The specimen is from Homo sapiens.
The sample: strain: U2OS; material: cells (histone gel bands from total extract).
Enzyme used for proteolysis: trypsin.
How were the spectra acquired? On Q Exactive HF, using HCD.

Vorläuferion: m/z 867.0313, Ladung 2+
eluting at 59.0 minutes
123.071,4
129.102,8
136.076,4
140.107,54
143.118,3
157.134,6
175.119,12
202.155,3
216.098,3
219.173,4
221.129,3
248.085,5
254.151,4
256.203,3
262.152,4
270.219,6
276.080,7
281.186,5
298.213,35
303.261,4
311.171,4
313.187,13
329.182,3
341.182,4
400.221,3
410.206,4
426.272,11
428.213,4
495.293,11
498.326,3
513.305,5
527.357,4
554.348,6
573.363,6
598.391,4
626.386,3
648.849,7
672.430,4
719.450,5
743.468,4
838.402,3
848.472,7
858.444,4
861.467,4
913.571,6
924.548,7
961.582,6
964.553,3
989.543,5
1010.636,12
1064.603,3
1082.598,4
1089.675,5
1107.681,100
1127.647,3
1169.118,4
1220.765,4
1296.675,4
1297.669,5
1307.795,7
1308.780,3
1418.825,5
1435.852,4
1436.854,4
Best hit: LK[Propionyl]QSLPPGLAVK[Propionyl]ELK 85% / LK[Propionyl]QSLPPGLAVKELK[Propionyl] 5%
Same sequence; the site is what is uncertain.
Modified residues: propionylation on K2 and propionylation on K12 | Formula: C81H141N19O22 | Calculated monoisotopic mass: 1732.0499 Da | Protein match: Large ribosomal subunit protein eL38 (RPL38, P63173) | Residues: 56-70 | Precursor neutral mass: 1732.048 Da
Fragment annotation, assuming the first:
123.071,4 = ?
129.102,8 = y1-H2O+
136.076,4 = ?
140.107,54 = ?
143.118,3 = ?
157.134,6 = ?
175.119,12 = ?
202.155,3 = ?
216.098,3 = int(QS)
219.173,4 = ?
221.129,3 = ?
248.085,5 = ?
254.151,4 = ?
256.203,3 = ?
262.152,4 = ?
270.219,6 = a2+
276.080,7 = ?
281.186,5 = b2-NH3+
298.213,35 = b2+
303.261,4 = ?
311.171,4 = int(QSL-H2O)
313.187,13 = int(K[Propionyl]Q)
329.182,3 = int(QSL)
341.182,4 = ?
400.221,3 = int(K[Propionyl]QS)
410.206,4 = ?
426.272,11 = b3+
428.213,4 = ?
495.293,11 = b4-H2O+
498.326,3 = ?
513.305,5 = b4+
527.357,4 = ?
554.348,6 = y10++
573.363,6 = y4+
598.391,4 = a5+
626.386,3 = b5+
648.849,7 = ?
672.430,4 = y5+
719.450,5 = ?
743.468,4 = y6+
838.402,3 = ?
848.472,7 = ?
858.444,4 = ?
861.467,4 = ?
913.571,6 = y8+
924.548,7 = ?
961.582,6 = ?
964.553,3 = ?
989.543,5 = ?
1010.636,12 = y9+
1064.603,3 = ?
1082.598,4 = ?
1089.675,5 = y10-H2O+
1107.681,100 = y10+
1127.647,3 = ?
1169.118,4 = ?
1220.765,4 = y11+
1296.675,4 = ?
1297.669,5 = ?
1307.795,7 = y12+
1308.780,3 = ?
1418.825,5 = y13-NH3+
1435.852,4 = y13+
1436.854,4 = y13+ isotope